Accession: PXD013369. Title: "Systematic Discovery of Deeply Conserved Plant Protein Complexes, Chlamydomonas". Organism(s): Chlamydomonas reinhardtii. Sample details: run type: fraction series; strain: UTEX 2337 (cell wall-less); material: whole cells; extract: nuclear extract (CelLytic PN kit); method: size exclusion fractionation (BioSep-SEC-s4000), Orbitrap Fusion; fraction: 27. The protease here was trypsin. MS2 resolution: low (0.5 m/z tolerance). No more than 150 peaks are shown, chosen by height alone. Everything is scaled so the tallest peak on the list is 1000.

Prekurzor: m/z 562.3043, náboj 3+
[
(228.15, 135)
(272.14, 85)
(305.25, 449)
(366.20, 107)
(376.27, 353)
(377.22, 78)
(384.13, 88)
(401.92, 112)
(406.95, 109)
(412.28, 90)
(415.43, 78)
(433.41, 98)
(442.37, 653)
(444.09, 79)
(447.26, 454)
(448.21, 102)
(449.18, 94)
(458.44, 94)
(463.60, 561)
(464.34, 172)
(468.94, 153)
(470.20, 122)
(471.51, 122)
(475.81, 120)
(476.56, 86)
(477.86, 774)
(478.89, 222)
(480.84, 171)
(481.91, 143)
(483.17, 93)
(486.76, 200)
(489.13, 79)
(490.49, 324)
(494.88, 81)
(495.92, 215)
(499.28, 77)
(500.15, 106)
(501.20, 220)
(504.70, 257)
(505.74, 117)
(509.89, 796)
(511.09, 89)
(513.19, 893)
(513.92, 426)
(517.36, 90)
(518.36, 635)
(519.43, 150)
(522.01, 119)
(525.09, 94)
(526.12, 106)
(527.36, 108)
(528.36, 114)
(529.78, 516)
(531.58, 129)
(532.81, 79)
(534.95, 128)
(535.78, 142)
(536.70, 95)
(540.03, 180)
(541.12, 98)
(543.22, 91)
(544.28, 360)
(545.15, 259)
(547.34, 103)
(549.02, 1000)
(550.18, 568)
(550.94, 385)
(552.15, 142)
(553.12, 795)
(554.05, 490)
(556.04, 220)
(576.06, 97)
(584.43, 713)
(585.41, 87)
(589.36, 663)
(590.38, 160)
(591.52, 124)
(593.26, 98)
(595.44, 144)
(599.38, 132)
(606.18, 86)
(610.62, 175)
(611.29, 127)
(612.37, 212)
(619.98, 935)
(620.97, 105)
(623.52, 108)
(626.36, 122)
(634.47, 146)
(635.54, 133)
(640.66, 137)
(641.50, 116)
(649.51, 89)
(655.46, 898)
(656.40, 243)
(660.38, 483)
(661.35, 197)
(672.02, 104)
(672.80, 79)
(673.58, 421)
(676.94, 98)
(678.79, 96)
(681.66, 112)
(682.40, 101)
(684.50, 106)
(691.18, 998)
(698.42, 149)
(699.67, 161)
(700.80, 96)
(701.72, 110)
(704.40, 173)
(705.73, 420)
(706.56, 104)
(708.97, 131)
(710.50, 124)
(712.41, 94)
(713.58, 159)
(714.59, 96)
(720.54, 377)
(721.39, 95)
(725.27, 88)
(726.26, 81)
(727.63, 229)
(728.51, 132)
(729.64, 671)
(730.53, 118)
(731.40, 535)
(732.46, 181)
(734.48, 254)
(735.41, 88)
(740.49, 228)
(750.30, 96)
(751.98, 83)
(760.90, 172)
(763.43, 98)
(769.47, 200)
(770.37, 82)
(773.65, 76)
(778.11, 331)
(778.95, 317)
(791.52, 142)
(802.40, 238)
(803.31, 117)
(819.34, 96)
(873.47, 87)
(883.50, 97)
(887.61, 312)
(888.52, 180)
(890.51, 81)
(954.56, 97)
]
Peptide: VQSGGVAVNAAAAAAAASAK (0.99)
Modifications: none; Molecular formula: C70H121N23O25; Calculated monoisotopic mass: 1683.8904 Da; Cleavages seen: 14 of 19; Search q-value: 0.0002; Organism: Chlamydomonas reinhardtii; Neutral mass: 1683.891 Da; Order not shown by the fragments: V1-Q2, S3-V6, A19-K20
Ion assignments: 228.15 is b2+, 305.25 is y3+, 376.27 is y4+, 377.22 is y4+ 13C, 401.92 is y10++, 442.37 is b10++, 447.26 is y5+, 448.21 is y5+ 13C, 477.86 is b11++, 513.19 is b12++, 518.36 is y6+, 519.43 is y6+ 13C, 528.36 is b6+, 544.28 is y13++, 549.02 is b13++, 584.43 is b14++, 589.36 is y7+, 590.38 is y7+ 13C, 599.38 is b7+, 619.98 is b15++, 655.46 is b16++, 660.38 is y8+, 661.35 is y8+ 13C, 691.18 is b17++, 698.42 is b8+, 729.64 is y18++, 731.40 is y9+, 732.46 is y9+ 13C, 734.48 is b18++, 802.40 is y10+, 803.31 is y10+ 13C, 873.47 is y11+, 883.50 is b10+, 954.56 is b11+